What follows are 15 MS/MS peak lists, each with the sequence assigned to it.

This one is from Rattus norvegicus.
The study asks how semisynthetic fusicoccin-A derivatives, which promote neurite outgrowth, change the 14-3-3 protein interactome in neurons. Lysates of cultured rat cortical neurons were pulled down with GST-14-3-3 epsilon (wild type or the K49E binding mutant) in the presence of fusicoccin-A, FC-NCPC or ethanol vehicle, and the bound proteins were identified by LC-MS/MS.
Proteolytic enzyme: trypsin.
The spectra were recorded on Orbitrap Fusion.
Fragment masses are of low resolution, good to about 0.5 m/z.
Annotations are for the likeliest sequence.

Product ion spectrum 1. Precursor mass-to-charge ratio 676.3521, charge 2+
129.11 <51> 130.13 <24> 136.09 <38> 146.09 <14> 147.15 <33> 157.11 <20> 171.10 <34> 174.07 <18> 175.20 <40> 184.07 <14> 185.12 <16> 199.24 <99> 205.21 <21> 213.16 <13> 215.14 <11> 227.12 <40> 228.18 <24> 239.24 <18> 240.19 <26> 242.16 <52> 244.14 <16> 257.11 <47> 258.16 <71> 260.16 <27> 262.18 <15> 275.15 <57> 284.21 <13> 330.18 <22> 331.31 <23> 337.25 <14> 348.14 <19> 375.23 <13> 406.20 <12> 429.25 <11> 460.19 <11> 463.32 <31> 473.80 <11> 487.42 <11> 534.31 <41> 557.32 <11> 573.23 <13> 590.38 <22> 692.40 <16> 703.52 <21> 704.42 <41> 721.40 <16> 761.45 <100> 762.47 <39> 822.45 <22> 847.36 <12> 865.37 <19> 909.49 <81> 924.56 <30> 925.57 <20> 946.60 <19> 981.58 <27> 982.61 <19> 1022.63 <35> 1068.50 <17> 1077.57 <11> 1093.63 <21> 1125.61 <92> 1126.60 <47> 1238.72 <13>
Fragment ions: 175.20 is y1, 262.18 is y2, 406.20 is y4, 463.32 is y5, 534.31 is y6, 704.42 is y8, 761.45 is y9, 924.56 is y10, 981.58 is y11, 1068.50 is y12, 1125.61 is y13, 1238.72 is y14, 227.12 is b2, 284.21 is b3, 946.60 is b11, 157.11 is y1-H2O, 244.14 is y2-H2O, 331.31 is y3-H2O, 199.24 is a2, 136.09 is Imm-Y, 762.47 is y9 isotope, 925.57 is y10 isotope, 982.61 is y11 isotope, 1126.60 is y13 isotope
Interpretation: LLGSGYGGLAGGSSR, confident, 99%
Chemical formula: C57H94N18O20
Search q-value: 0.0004
Protein match: Cytoplasmic linker associated protein 1 (Clasp1, F1LNQ9)
Organism: Rattus norvegicus

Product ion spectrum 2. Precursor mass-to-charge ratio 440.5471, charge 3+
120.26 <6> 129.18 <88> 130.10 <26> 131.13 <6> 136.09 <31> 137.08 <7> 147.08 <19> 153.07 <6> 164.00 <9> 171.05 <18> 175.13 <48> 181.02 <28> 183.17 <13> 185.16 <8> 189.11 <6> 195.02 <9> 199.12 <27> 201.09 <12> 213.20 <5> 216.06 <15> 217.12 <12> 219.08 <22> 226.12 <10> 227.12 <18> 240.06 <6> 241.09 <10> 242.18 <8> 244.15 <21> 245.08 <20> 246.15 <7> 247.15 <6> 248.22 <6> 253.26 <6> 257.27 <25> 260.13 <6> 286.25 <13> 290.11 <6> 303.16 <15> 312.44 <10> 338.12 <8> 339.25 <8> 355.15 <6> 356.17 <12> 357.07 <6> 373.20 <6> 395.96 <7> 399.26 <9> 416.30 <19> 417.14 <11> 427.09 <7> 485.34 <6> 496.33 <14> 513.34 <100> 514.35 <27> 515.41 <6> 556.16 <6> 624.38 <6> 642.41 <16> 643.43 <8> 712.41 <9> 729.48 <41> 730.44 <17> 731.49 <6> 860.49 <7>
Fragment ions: 175.13 is y1, 303.16 is y2, 416.30 is y3, 513.34 is y4, 257.27 is y4++, 642.41 is y5, 729.48 is y6, 244.15 is y6+++, 860.49 is y7, 216.06 is b2, 399.26 is y3-NH3, 496.33 is y4-NH3, 624.38 is y5-H2O, 712.41 is y6-NH3, 199.12 is b2-NH3, 514.35 is y4 isotope, 643.43 is y5 isotope, 730.44 is y6 isotope
Interpretation: SQEDMSEPLKR, confident, 99%
Chemical formula: C53H90N16O21S
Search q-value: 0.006
Protein match: CLIP-associating protein 2 (Clasp2, Q99JD4)
Organism: Rattus norvegicus

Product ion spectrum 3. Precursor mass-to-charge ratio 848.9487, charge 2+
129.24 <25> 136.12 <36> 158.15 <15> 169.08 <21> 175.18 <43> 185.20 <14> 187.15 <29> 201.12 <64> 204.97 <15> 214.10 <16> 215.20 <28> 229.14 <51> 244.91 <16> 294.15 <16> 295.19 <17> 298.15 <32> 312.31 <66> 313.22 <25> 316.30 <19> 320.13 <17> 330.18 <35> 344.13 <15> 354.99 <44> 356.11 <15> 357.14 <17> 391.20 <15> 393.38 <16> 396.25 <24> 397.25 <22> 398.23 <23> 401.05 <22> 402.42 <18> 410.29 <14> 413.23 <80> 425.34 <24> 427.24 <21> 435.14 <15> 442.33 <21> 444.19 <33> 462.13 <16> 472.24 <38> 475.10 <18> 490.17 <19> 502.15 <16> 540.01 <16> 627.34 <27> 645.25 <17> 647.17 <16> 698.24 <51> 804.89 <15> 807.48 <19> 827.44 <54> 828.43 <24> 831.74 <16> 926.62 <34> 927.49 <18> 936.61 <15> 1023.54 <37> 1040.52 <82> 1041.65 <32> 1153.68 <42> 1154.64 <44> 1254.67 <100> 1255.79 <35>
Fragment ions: 175.18 is y1, 312.31 is y2, 413.23 is y3, 627.34 is y5, 698.24 is y6, 827.44 is y7, 926.62 is y8, 1040.52 is y9, 1153.68 is y10, 1254.67 is y11, 229.14 is b2, 330.18 is b3, 158.15 is y1-NH3, 294.15 is y2-H2O, 295.19 is y2-NH3, 396.25 is y3-NH3, 425.34 is b4-H2O, 201.12 is a2, 828.43 is y7 isotope, 927.49 is y8 isotope, 1041.65 is y9 isotope, 1255.79 is y11 isotope
Interpretation: VETITLNVEAVDTHR, confident, 99%
Chemical formula: C72H121N21O26
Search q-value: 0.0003
Protein match: 6-phosphofructo-2-kinase/fructose-2,6-bisphosphatase 2 (Pfkfb2, Q9JJH5)
Organism: Rattus norvegicus

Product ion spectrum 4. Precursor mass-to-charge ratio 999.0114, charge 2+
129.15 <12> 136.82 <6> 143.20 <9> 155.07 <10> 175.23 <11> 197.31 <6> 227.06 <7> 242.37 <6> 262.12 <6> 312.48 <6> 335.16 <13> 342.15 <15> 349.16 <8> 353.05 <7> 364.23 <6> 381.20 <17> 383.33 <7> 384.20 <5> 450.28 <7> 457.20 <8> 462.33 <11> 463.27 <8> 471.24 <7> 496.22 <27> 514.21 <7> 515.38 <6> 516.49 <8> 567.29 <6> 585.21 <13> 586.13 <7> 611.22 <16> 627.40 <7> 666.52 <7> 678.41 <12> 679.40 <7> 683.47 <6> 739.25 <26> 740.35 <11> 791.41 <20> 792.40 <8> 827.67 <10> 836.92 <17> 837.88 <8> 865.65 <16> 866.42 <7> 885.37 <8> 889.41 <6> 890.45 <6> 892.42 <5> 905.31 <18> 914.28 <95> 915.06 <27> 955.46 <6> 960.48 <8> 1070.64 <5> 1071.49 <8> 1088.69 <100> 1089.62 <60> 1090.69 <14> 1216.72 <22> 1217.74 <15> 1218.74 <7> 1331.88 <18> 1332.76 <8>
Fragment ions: 175.23 is y1, 262.12 is y2, 349.16 is y3, 462.33 is y4, 678.41 is y6, 791.41 is y7, 890.45 is y8, 496.22 is y9++, 1088.69 is y10, 1216.72 is y11, 1331.88 is y12, 836.92 is y15++, 865.65 is y16++, 914.28 is y17++, 1070.64 is y10-H2O, 892.42 is b9-NH3, 143.20 is a2, 679.40 is y6 isotope, 792.40 is y7 isotope, 1089.62 is y10 isotope, 1217.74 is y11 isotope, 1332.76 is y12 isotope
Interpretation: GLPGPEDDKPTVISELSSR, confident, 99%
Chemical formula: C85H141N23O32
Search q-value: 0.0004

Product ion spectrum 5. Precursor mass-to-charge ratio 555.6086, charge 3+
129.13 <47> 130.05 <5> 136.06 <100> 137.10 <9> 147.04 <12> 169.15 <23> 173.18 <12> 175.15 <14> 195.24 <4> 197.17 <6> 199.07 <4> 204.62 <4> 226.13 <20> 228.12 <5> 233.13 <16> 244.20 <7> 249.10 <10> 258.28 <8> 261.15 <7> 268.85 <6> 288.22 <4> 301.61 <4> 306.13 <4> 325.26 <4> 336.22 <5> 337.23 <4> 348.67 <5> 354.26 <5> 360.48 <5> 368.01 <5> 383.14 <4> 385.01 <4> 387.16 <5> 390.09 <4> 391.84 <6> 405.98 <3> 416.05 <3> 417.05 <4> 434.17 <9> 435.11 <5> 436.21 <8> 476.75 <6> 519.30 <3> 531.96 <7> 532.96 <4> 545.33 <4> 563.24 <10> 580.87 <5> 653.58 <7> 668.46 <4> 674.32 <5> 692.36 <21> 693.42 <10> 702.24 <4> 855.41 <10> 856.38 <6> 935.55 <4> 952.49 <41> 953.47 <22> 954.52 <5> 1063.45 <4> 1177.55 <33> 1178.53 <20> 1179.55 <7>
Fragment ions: 175.15 is y1, 306.13 is y2, 434.17 is y3, 563.24 is y4, 692.36 is y5, 855.41 is y6, 952.49 is y7, 476.75 is y7++, 1177.55 is y9, 653.58 is y10++, 436.21 is y10+++, 261.15 is b2, 405.98 is b7++, 288.22 is y2-H2O, 545.33 is y4-H2O, 674.32 is y5-H2O, 1063.45 is y8-NH3, 233.13 is a2, 136.06 is Imm-Y, 693.42 is y5 isotope, 856.38 is y6 isotope, 953.47 is y7 isotope, 1178.53 is y9 isotope
Interpretation: YPVKPQPYEEQMR, confident, 99%
Chemical formula: C75H113N19O22S
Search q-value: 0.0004
Protein match: Regulating synaptic membrane exocytosis protein 2 (Rims2, Q9JIS1)
Organism: Rattus norvegicus

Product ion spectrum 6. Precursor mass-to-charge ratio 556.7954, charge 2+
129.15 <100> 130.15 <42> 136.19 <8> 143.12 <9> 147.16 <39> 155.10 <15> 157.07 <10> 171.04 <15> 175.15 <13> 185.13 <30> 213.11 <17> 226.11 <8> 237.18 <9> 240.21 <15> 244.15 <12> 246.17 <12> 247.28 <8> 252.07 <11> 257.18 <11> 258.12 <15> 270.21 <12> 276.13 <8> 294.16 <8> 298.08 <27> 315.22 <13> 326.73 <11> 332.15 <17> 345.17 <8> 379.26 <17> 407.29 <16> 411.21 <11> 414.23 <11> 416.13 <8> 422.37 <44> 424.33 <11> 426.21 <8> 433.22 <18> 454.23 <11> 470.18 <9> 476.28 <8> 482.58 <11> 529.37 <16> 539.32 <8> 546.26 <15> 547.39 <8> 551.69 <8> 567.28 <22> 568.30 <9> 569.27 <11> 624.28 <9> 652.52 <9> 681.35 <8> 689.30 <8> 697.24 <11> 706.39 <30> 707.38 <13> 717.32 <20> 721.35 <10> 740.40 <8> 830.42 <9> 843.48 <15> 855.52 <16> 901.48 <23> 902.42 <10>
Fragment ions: 147.16 is y1, 332.15 is y3, 433.22 is y4, 546.26 is y5, 706.39 is y6, 843.48 is y7, 422.37 is y7++, 171.04 is b2, 270.21 is b3, 407.29 is b4, 567.28 is b5, 129.15 is y1-H2O, 257.18 is y2-H2O, 258.12 is y2-NH3, 315.22 is y3-NH3, 689.30 is y6-NH3, 143.12 is a2, 379.26 is a4, 539.32 is a5, 568.30 is b5 isotope, 707.38 is y6 isotope
Interpretation: LGVHC(cam)ITGQK, confident, 99%
Chemical formula: C47H81N15O14S
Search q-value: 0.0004
Protein match: Serine/threonine-protein kinase BRSK1 (Brsk1, B2DD29)
Organism: Rattus norvegicus

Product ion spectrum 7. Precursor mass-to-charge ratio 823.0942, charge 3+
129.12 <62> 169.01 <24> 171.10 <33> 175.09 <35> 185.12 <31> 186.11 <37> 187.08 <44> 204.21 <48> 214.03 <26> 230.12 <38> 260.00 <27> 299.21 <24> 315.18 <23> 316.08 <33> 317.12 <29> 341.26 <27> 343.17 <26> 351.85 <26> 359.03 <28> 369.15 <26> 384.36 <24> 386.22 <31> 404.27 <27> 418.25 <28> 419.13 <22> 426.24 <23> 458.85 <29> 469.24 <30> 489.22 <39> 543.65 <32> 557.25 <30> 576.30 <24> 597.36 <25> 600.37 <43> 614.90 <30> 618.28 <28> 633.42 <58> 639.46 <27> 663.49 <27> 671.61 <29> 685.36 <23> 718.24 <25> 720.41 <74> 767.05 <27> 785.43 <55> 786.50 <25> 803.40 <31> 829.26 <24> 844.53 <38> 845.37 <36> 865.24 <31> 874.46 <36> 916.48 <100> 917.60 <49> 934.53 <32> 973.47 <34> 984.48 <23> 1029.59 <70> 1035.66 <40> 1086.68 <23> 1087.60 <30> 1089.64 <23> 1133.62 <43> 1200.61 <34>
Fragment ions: 204.21 is y2, 418.25 is y4, 489.22 is y5, 576.30 is y6, 633.42 is y7, 720.41 is y8, 934.53 is y10, 1035.66 is y11, 469.24 is b5, 597.36 is b7, 343.17 is b8++, 785.43 is b9, 916.48 is b10, 458.85 is b10++, 1029.59 is b11, 874.46 is b19++, 129.12 is y1-H2O, 1089.64 is y12-NH3, 299.21 is y3-H2O or b7++, 786.50 is b9 isotope, 917.60 is b10 isotope
Interpretation: KPSGVGASTMITSSGATITSGSATLGK, confident, 99%
Chemical formula: C102H179N29O39S
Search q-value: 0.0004
Protein match: Neuron navigator 3 (Nav3, A0A8I6ANV3)
Organism: Rattus norvegicus

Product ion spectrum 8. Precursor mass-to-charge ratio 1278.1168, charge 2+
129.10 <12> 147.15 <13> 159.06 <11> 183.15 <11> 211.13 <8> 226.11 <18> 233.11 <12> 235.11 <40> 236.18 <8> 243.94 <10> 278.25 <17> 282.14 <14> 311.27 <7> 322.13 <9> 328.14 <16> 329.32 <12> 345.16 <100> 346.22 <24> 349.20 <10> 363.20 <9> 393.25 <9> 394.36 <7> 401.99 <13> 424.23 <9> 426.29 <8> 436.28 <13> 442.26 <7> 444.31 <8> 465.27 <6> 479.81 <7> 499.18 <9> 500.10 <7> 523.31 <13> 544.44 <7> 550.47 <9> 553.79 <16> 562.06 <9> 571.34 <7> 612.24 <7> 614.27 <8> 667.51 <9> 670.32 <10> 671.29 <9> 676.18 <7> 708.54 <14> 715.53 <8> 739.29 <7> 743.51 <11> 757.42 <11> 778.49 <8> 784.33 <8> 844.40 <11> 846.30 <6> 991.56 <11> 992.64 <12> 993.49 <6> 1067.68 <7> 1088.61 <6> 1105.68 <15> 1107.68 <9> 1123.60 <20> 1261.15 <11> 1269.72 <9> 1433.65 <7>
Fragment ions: 147.15 is y1, 278.25 is y2, 349.20 is y3, 436.28 is y4, 523.31 is y5, 670.32 is y6, 757.42 is y7, 844.40 is y8, 991.56 is y9, 235.11 is b2, 363.20 is b3, 715.53 is b7, 1123.60 is b11, 129.10 is y1-H2O, 739.29 is y7-H2O, 345.16 is b3-H2O, 442.26 is b4-H2O, 1105.68 is b11-H2O, 1433.65 is b15-H2O
Interpretation: HPQPLAASFSSPGSSLFSSFSSAMK, confident, 99%
Chemical formula: C114H171N29O36S
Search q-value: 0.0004
Protein match: Synapsin-3 (Syn3, O70441)
Organism: Rattus norvegicus

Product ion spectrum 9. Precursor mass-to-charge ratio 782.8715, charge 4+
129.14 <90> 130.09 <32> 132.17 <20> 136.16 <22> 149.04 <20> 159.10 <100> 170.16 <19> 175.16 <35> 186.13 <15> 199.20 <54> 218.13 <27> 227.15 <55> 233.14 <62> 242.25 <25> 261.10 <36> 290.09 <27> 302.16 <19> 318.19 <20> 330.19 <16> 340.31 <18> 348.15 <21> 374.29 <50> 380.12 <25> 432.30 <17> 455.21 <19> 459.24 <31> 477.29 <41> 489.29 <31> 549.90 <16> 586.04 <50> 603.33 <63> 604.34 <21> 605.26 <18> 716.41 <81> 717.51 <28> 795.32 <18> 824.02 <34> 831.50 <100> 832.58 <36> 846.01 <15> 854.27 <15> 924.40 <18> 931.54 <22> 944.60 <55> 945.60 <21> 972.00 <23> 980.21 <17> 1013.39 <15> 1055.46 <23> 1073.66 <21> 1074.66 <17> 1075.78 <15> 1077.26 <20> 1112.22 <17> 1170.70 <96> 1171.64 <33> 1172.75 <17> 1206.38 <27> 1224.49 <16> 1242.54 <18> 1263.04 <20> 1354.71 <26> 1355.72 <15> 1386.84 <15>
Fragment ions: 175.16 is y1, 374.29 is y3, 489.29 is y4, 603.33 is y5, 302.16 is y5++, 716.41 is y6, 831.50 is y7, 944.60 is y8, 1170.70 is y10, 586.04 is y10++, 1386.84 is y12, 824.02 is y14++, 549.90 is y14+++, 318.19 is b2, 432.30 is b3, 854.27 is b7, 1354.71 is b11, 980.21 is b16++, 1224.49 is b10-NH3, 290.09 is a2, 1073.66 is y9 or y18++, 136.16 is Imm-Y, 159.10 is Imm-W, 604.34 is y5 isotope, 717.51 is y6 isotope, 832.58 is y7 isotope, 945.60 is y8 isotope, 1171.64 is y10 isotope, 1355.72 is b11 isotope
Interpretation: WMNVGHEEEELKPYSEPELDLNDAKR, confident, 99%
Chemical formula: C136H206N36O47S
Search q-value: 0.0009
Protein match: Serine/threonine-protein kinase MARK1 (Mark1, O08678)
Organism: Rattus norvegicus

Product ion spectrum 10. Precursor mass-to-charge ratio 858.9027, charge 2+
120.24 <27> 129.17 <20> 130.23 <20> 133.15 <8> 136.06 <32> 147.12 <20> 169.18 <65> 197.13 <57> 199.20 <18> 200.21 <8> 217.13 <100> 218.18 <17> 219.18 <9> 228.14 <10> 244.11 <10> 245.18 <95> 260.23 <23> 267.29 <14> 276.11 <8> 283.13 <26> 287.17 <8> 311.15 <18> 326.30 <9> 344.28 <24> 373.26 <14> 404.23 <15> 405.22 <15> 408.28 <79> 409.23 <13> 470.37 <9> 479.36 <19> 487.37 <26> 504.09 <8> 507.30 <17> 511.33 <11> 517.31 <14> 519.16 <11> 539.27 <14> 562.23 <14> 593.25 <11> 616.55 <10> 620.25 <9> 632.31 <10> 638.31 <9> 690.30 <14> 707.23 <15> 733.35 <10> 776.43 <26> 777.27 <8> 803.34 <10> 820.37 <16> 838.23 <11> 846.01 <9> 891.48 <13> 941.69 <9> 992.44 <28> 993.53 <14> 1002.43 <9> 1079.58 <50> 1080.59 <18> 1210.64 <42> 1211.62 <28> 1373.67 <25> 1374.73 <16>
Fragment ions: 147.12 is y1, 260.23 is y2, 373.26 is y3, 487.37 is y4, 776.43 is y6, 891.48 is y7, 992.44 is y8, 1079.58 is y9, 1210.64 is y10, 1373.67 is y11, 197.13 is b2, 344.28 is b3, 507.30 is b4, 638.31 is b5, 129.17 is y1-H2O, 470.37 is y4-NH3, 326.30 is b3-H2O, 620.25 is b5-H2O, 169.18 is a2, 479.36 is a4, 120.24 is Imm-F, 136.06 is Imm-Y, 777.27 is y6 isotope, 993.53 is y8 isotope, 1080.59 is y9 isotope, 1211.62 is y10 isotope, 1374.73 is y11 isotope
Interpretation: VPFYMSTDC(cam)ENLLK, confident, 99%
Chemical formula: C76H117N17O24S2
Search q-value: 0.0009
Protein match: Serine/threonine-protein kinase MARK1 (Mark1, O08678)
Organism: Rattus norvegicus

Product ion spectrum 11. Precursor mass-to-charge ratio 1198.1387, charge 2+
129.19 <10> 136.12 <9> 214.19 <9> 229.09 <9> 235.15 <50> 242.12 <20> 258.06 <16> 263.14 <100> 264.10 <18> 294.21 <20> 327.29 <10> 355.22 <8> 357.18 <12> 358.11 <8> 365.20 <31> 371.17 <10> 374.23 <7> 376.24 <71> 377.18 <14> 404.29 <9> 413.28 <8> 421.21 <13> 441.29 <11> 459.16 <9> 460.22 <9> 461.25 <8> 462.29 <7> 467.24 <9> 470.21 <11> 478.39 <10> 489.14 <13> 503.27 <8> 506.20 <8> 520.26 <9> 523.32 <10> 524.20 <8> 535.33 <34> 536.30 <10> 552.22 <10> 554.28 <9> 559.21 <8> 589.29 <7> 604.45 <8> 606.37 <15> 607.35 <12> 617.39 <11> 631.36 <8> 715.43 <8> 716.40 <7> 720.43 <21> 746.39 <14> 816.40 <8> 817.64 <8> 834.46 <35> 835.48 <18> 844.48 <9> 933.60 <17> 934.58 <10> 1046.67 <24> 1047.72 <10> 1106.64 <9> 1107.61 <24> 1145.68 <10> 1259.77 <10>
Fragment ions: 294.21 is y2, 365.20 is y3, 478.39 is y4, 535.33 is y5, 606.37 is y6, 720.43 is y7, 834.46 is y8, 933.60 is y9, 1046.67 is y10, 1145.68 is y11, 1259.77 is y12, 715.43 is y14++, 263.14 is b2, 376.24 is b3, 617.39 is b5, 746.39 is b6, 129.19 is y1-H2O, 816.40 is y8-H2O, 235.15 is a2, 136.12 is Imm-Y, 377.18 is b3 isotope, 536.30 is y5 isotope, 835.48 is y8 isotope, 934.58 is y9 isotope, 1047.72 is y10 isotope
Interpretation: DFLLQEYGGLNVLVNNAGIAFK, confident, 99%
Chemical formula: C111H171N27O32
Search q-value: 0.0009

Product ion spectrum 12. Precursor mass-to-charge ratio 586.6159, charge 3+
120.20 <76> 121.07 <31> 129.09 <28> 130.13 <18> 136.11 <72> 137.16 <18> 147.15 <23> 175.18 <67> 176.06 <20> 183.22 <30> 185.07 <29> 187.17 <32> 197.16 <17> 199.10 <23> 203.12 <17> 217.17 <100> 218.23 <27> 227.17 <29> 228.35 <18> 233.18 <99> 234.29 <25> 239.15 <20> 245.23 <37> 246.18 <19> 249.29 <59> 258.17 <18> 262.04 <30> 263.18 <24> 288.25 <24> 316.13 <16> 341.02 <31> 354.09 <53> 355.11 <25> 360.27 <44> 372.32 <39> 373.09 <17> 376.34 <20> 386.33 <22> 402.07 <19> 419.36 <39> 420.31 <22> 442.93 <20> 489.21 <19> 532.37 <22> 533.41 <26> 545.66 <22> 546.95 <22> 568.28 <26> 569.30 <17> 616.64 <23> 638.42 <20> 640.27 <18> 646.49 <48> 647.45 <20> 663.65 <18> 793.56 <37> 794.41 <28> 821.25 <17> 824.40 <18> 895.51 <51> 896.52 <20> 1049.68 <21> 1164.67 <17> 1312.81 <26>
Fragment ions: 175.18 is y1, 419.36 is y3, 532.37 is y4, 646.49 is y5, 793.56 is y6, 1049.68 is y8, 1164.67 is y9, 203.12 is b2, 288.25 is y2-H2O, 185.07 is b2-H2O, 120.20 is Imm-F, 647.45 is y5 isotope
Interpretation: DSFPFDQQFNILMR, confident, 99%
Chemical formula: C80H116N20O23S
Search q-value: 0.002
Protein match: Cytoplasmic linker associated protein 1 (Clasp1, F1LNQ9)
Organism: Rattus norvegicus

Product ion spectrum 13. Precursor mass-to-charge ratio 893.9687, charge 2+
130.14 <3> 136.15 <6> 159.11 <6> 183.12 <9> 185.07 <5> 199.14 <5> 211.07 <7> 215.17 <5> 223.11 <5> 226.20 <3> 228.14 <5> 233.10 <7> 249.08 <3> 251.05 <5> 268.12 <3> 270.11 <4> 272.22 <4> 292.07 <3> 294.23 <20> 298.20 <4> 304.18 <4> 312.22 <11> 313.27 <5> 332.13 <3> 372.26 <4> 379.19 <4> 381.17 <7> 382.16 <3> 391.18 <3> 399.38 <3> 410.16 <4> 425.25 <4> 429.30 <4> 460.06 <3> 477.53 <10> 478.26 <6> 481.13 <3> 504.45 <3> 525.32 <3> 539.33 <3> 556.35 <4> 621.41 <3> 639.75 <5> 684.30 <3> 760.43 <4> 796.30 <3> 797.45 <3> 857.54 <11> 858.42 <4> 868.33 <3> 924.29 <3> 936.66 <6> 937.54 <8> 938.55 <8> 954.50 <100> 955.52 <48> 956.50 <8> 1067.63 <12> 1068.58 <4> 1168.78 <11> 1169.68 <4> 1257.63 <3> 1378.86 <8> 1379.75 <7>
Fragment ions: 272.22 is y2, 760.43 is y8, 857.54 is y9, 954.50 is y10, 477.53 is y10++, 1067.63 is y11, 1168.78 is y12, 1378.86 is y14, 251.05 is b2, 936.66 is y10-H2O, 937.54 is y10-NH3, 233.10 is b2-H2O, 304.18 is b3-H2O, 391.18 is b4-H2O, 223.11 is a2, 294.23 is a3, 381.17 is a4, 478.26 is a5, 858.42 is y9 isotope, 955.52 is y10 isotope, 1068.58 is y11 isotope, 1169.68 is y12 isotope, 1379.75 is y14 isotope
Interpretation: YSASPLTLPPAGSVSSPR, fairly confident, 90%
Chemical formula: C79H127N21O26
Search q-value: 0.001
Protein match: Ankyrin repeat domain-containing protein 34A (Ankrd34a, Q5BJT1)
Organism: Rattus norvegicus

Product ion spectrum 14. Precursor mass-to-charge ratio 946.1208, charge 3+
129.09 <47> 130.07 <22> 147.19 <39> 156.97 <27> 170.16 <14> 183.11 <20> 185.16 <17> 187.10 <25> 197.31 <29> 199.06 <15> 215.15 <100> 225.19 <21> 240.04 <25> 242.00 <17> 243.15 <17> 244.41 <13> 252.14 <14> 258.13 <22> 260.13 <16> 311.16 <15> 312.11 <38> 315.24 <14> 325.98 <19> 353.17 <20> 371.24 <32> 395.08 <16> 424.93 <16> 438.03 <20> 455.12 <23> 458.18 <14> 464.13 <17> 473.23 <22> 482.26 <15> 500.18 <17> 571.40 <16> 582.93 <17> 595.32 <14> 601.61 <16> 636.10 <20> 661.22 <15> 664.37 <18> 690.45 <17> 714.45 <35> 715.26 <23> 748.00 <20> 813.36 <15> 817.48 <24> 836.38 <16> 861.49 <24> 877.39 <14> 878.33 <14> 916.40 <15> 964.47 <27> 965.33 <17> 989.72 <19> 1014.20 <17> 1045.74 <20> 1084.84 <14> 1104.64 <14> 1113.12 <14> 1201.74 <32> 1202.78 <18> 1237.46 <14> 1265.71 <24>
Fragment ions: 147.19 is y1, 260.13 is y2, 714.45 is y6, 861.49 is y7, 243.15 is b2, 129.09 is y1-H2O, 1201.74 is y22-H2O++, 225.19 is b2-H2O, 312.11 is b3-H2O, 500.18 is b5-H2O, 215.15 is a2, 371.24 is y3-H2O or b8-H2O++
Interpretation: ELSSTLAGVSDVSFDSDHQFPLDELK, fairly confident, 90%
Chemical formula: C124H190N30O46
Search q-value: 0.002

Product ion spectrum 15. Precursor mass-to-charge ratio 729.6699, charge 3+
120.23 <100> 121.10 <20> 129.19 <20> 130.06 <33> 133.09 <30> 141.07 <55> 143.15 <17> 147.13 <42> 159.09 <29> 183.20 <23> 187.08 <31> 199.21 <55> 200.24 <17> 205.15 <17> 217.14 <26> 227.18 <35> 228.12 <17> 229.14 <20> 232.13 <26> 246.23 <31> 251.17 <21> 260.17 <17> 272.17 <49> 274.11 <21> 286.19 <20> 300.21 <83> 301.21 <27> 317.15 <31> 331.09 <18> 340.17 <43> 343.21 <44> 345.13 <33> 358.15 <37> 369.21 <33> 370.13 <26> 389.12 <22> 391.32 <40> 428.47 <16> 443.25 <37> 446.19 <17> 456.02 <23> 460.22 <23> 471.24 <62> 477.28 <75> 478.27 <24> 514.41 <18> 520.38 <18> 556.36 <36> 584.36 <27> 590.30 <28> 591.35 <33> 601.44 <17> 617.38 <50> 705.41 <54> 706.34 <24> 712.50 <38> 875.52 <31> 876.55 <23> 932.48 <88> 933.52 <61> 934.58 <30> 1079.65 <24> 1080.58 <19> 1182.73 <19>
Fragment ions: 147.13 is y1, 246.23 is y2, 317.15 is y3, 477.28 is y4, 590.30 is y5, 705.41 is y6, 875.52 is y8, 932.48 is y9, 1079.65 is y10, 300.21 is b2, 514.41 is b4, 601.44 is b5, 129.19 is y1-H2O, 229.14 is y2-NH3, 460.22 is y4-NH3, 272.17 is a2, 120.23 is Imm-F, 159.09 is Imm-W, 478.27 is y4 isotope, 706.34 is y6 isotope, 933.52 is y9 isotope, 1080.58 is y10 isotope
Interpretation: LWVDSC(cam)SEMFGGLDIC(cam)AVK, fairly confident, 90%; LWVDAC(cam)SEM(ox)FGGLDIC(cam)AVK, doubtful, 5%
The evidence is split between these peptides.
Chemical formula: C95H147N23O30S3
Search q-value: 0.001
Protein match: Synapsin-3 (Syn3, O70441)
Organism: Rattus norvegicus